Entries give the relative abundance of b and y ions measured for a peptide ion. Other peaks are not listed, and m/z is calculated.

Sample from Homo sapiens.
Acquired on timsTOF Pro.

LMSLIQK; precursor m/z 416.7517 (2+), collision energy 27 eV
275.171 86 (y2), 332.164 100 (b3),
388.255 56 (y3), 445.248 23 (b4),
501.340 80 (y4), 588.372 84 (y5),
719.412 97 (y6)

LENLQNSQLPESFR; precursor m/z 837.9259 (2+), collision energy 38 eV
357.177 100 (b3), 470.261 90 (b4),
538.262 53 (y4), 598.320 41 (b5),
635.315 71 (y5), 748.399 95 (y6),
876.457 56 (y7), 963.489 67 (y8),
1040.537 8 (b9), 1077.532 86 (y9),
1205.591 66 (y10)

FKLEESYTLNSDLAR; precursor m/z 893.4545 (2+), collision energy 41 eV
246.156 91 (y2), 276.171 63 (b2),
359.240 55 (y3), 389.255 17 (b3),
474.267 32 (y4), 518.297 37 (b4),
561.299 34 (y5), 647.340 53 (b5),
675.342 100 (y6), 734.372 27 (b6),
788.426 98 (y7), 889.474 89 (y8),
897.435 96 (b7), 998.483 15 (b8),
1052.537 54 (y9), 1111.567 4 (b9),
1139.569 89 (y10), 1225.610 15 (b10),
1268.612 30 (y11), 1397.654 19 (y12),
1510.738 13 (y13)

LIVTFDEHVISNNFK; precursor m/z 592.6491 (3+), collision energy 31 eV
227.175 30 (b2), 544.280 26 (y9++),
601.794 45 (y10++), 609.299 41 (y5),
684.862 37 (b12++), 722.383 24 (y6),
725.852 34 (y12++), 775.386 100 (y13++),
821.452 30 (y7), 958.510 3 (y8),
1087.553 22 (y9)